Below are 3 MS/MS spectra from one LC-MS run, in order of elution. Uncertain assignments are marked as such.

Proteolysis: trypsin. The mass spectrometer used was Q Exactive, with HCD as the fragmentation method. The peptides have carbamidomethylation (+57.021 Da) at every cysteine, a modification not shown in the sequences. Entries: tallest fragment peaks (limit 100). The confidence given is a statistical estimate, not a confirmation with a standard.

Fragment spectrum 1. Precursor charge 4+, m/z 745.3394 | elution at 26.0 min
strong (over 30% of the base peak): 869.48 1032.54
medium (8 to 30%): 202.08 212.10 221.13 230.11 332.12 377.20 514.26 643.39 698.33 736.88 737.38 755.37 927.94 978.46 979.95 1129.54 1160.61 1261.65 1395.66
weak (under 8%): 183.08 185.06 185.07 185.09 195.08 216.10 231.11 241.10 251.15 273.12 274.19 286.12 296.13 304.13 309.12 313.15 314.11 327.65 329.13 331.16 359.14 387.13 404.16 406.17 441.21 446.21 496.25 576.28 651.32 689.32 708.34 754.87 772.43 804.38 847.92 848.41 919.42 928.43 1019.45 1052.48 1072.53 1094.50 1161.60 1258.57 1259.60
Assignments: no ion series assigned
Best match: not identified
Several fragments fit a peptide of similar m/z: QTTQYPEANALVR (2+), giving b2 (230.11), y2 (274.19), y6 (643.39), y7 (772.43), y8 (869.48), y9 (1032.54), y10 (1160.61), y11 (1261.65)

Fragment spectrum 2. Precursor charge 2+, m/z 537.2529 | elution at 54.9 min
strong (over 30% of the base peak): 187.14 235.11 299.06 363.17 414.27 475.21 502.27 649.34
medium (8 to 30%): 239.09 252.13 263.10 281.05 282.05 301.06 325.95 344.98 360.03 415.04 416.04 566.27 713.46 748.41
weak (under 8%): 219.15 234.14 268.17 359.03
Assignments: no ion series assigned
Best match: unidentified

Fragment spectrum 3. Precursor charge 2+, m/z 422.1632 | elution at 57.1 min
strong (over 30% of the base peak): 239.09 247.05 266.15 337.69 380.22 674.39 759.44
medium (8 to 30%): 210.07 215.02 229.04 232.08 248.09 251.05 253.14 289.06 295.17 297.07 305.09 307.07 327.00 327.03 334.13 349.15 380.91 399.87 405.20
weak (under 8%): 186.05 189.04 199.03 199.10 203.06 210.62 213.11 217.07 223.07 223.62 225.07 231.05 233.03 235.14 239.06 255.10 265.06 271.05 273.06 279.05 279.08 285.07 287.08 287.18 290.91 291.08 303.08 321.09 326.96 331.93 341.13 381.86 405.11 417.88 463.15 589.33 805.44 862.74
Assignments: no ion series assigned
Best match: unassigned